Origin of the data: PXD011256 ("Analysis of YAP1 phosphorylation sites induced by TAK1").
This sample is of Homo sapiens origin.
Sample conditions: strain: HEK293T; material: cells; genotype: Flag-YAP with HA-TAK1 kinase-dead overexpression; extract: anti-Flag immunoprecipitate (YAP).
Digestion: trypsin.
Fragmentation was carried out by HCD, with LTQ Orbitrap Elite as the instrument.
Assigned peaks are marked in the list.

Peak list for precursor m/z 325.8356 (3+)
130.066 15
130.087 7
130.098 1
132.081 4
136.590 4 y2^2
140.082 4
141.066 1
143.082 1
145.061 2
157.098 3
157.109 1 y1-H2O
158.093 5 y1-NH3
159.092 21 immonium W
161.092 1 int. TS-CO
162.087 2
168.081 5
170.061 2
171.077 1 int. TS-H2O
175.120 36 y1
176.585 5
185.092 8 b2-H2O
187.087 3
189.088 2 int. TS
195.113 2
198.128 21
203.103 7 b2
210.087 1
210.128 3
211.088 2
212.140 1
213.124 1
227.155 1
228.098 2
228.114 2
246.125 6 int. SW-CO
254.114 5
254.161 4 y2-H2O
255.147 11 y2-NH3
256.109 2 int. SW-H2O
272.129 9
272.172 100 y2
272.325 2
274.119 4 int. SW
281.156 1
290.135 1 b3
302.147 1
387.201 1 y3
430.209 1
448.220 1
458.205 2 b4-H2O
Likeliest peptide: TTSWLDPR (prob. 95%)
Formula: C43H66N12O14; Theoretical neutral mass: 974.4821 Da; Share of listed intensity explained: 67%; Cleavages seen: 5 of 7; Precursor neutral mass: 974.485 Da